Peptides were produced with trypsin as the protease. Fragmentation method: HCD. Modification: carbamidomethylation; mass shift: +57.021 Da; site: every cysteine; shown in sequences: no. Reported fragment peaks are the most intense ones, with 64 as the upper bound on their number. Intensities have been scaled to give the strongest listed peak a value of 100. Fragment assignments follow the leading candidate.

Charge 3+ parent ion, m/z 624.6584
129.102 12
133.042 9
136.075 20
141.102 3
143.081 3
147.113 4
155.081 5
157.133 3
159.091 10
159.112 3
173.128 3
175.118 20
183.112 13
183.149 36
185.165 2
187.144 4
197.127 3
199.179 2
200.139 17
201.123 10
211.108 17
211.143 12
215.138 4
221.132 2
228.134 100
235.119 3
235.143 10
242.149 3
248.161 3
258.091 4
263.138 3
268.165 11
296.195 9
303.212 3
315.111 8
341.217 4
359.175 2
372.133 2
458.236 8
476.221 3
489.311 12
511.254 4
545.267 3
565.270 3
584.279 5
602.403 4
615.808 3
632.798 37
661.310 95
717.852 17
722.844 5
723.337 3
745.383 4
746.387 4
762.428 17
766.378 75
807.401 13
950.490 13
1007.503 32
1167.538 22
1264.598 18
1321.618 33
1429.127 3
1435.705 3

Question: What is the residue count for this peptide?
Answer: The peptide is 17 residues long.

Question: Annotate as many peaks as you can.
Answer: 133.042 (C(cam) immonium); 155.081 (int(GP)); 173.128 (int(LS-CO)); 175.118 (y1+); 183.112 (int(LS-H2O)); 183.149 (int(IP-CO)); 200.139 (a2+); 201.123 (int(LS)); 211.108 (b2-NH3+); 211.143 (int(IP)); 228.134 (b2+); 258.091 (int(PC)); 268.165 (int(PIG)); 303.212 (y2+); 315.111 (int(GPC)); 341.217 (b3+); 372.133 (int(GPCG)); 489.311 (y4+); 511.254 (y14+++); 584.279 (y10++); 602.403 (y5+); 632.798 (y11++); 661.310 (y12++); 717.852 (y13++); 762.428 (y6+); 766.378 (y14++); 950.490 (y8+); 1007.503 (y9+); 1167.538 (y10+); 1264.598 (y11+); 1321.618 (y12+)

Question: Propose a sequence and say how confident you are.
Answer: INIPIGPCGGMCLSVKR (near certain, 99%)